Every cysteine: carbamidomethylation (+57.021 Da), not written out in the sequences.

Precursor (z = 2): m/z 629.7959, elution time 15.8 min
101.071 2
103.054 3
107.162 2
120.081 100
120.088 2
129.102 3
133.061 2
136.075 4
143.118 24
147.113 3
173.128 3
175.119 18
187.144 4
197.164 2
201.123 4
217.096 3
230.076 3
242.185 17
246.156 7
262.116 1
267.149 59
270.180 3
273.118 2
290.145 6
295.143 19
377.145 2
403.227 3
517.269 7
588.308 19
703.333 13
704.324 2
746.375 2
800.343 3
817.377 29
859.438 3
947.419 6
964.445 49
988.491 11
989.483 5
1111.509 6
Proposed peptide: FFFNDANIDR [almost certain]
Precursor error: -0.5 ppm
Explained intensity: 75%
From protein: Talin-A (talA, P0CE95)
Location: 158-167
Organism: Dictyostelium discoideum
Precursor neutral mass: 1257.577 Da
Order taken from the database: none
Interpreted peaks:
101.071 2 ?
103.054 3 ?
107.162 2 ?
120.081 100 Imm-F
120.088 2 ?
129.102 3 ?
133.061 2 ?
136.075 4 ?
143.118 24 ?
147.113 3 ?
173.128 3 ?
175.119 18 y1
187.144 4 ?
197.164 2 ?
201.123 4 ?
217.096 3 ?
230.076 3 internal ND
242.185 17 ?
246.156 7 ?
262.116 1 internal FN
267.149 59 a2
270.180 3 ?
273.118 2 y2-NH3
290.145 6 y2
295.143 19 b2
377.145 2 internal FND
403.227 3 y3
517.269 7 y4
588.308 19 y5
703.333 13 y6
704.324 2 ?
746.375 2 ?
800.343 3 y7-NH3
817.377 29 y7
859.438 3 ?
947.419 6 y8-NH3
964.445 49 y8
988.491 11 ?
989.483 5 ?
1111.509 6 y9

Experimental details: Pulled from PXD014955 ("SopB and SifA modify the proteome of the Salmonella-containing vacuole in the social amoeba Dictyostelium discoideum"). Species in the dataset: Dictyostelium discoideum and Salmonella enterica subsp. enterica serovar Typhimurium str. 14028S. The study asks how the Salmonella Typhimurium effectors SopB and SifA remodel the Salmonella-containing vacuole in the amoeba Dictyostelium discoideum. Fractions enriched in the vacuoles were isolated from amoebae infected with wild-type, sopB or sifA bacteria and analysed by gel-fractionated shotgun proteomics. Sample conditions: fraction: gel slice 2. Proteins were digested with trypsin. Fragmentation was carried out by HCD, with Q Exactive as the instrument.